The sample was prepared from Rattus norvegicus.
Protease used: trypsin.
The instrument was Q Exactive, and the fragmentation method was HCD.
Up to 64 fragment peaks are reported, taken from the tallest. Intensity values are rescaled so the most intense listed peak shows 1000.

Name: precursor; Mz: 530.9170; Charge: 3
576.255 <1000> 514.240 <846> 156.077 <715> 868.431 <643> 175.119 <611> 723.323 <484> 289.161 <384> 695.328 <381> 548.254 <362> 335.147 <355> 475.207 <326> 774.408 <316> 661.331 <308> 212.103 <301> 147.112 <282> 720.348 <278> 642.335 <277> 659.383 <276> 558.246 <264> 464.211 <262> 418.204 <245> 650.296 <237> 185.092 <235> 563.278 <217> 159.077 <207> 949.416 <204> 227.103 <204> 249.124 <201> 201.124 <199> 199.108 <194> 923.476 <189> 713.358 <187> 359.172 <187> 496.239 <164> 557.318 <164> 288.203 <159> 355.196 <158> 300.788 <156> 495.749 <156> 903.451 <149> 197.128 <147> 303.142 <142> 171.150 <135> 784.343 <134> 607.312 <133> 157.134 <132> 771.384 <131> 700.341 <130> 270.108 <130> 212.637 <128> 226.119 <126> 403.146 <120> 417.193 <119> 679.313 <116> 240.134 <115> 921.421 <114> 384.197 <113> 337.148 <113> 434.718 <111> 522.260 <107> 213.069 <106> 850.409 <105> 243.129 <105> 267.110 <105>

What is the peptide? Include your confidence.
1. RTGC[+57.0215]TFPEKPNFH (prob. 90%)

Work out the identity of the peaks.
156.077 is y1 | 303.142 is y2 | 514.240 is y4 | 642.335 is y5 | 771.384 is y6 | 868.431 is y7 | 434.718 is y7(2+) | 475.207 is b4 | 576.255 is b5 | 723.323 is b6 | 949.416 is b8 | 558.246 is b5-H2O | 695.328 is a6 | 921.421 is a8 | 355.196 is int. PEK | 359.172 is int. PNF | 713.358 is int. PEKPNF

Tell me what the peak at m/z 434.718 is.
m/z 434.718 = y7(2+); the last 7 residues (PEKPNFH), charge 2+.

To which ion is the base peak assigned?
m/z 576.255 = b5; the first 5 residues (RTGCT), charge 1+.